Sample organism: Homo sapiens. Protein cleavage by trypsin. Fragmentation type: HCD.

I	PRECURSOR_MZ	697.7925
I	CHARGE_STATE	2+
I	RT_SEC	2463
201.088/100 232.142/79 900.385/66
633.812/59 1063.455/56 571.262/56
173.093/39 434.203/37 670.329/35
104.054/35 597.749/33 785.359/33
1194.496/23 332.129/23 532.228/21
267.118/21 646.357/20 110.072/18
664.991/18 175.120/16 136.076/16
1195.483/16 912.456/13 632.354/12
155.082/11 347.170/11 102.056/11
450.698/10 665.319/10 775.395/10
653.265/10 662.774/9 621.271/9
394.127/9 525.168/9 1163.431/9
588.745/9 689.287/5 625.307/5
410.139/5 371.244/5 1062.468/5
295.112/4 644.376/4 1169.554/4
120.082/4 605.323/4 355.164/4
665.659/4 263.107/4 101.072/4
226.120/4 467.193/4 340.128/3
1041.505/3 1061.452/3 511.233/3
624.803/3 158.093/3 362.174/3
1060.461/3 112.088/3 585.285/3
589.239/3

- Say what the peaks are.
  175.120 y1 +R, 232.142 y2 +G, 347.170 y3 +D, 434.203 y4 +S, 571.262 y5 +H, 670.329 y6 +V, 785.359 y7 +D, 900.385 y8 +D, 450.698 y8 2+, 1063.455 y9 +Y, 532.228 y9 2+, 1194.496 y10 +M, 597.749 y10 2+, 201.088 b2 +AE, 332.129 b3 +M, 1163.431 b10, 158.093 y1-NH3, 588.745 y10-H2O 2+, 589.239 y10-NH3 2+, 653.265 y11-H2O 2+, 173.093 a2, 267.118 internal-MY-CO, 295.112 internal-MY, 340.128 internal-HSD, 394.127 internal-YDD, 410.139 internal-MYD, 467.193 internal-DDVH, 525.168 internal-MYDD, 102.056 Imm-E, 104.054 Imm-M, 110.072 Imm-H, 112.088 Imm-R-NH3, 136.076 Imm-Y

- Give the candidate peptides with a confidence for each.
  - AEMYDDVHSDGR (confidence 99%)

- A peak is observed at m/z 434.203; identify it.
  mz=434.203; ion=y4; description=the last 4 residues (SDGR), charge 1+

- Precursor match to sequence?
  m/z (calc) = 697.7857; error = +9.7 ppm.

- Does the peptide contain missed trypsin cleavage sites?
  No, none.